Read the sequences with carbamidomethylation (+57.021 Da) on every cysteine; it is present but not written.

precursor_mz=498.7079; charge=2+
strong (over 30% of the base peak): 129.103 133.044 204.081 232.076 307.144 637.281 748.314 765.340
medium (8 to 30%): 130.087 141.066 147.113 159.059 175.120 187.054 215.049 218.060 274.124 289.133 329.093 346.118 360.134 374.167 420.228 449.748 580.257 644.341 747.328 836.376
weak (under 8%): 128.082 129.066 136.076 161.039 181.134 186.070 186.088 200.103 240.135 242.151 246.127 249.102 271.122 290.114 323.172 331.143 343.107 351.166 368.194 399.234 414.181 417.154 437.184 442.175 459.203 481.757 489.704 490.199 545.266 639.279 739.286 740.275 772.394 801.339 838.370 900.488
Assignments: {"147.113": "y1+ +K", "307.144": "y2+ +C", "420.228": "y3+ +I", "580.257": "y4+ +C", "637.281": "y5+ +G", "765.340": "y6+ +Q", "836.376": "y7+ +A", "232.076": "b2+ +CA", "360.134": "b3+ +Q", "417.154": "b4+ +G", "129.103": "y1-H2O+", "130.087": "y1-NH3+", "289.133": "y2-H2O+", "290.114": "y2-NH3+", "748.314": "y6-NH3+", "343.107": "b3-NH3+", "133.044": "a1+", "204.081": "a2+", "489.704": "parent-H2O++", "490.199": "parent-NH3++", "186.088": "int QG", "200.103": "int AQ", "218.060": "int GC", "246.127": "int CI-CO", "274.124": "int CI", "331.143": "int GCI", "346.118": "int QGC", "459.203": "int QGCI"}
Candidate: CAQGCICK
Certainty: very strong, 99%
Mods: only the fixed ones
Theoretical neutral mass: 995.3987 Da
Share of listed intensity explained: 69%
Bond coverage: 7 of 7
Neutral mass: 995.401 Da
Order not fixed by the main ion series: none

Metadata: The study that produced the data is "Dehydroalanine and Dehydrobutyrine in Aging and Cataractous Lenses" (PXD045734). The specimen is from Homo sapiens. Sample conditions: material: lens fiber cells; extract: urea-insoluble fraction; lens region: outer nucleus. Digestion was done with trypsin. Note that the data were acquired on Q Exactive with HCD fragmentation.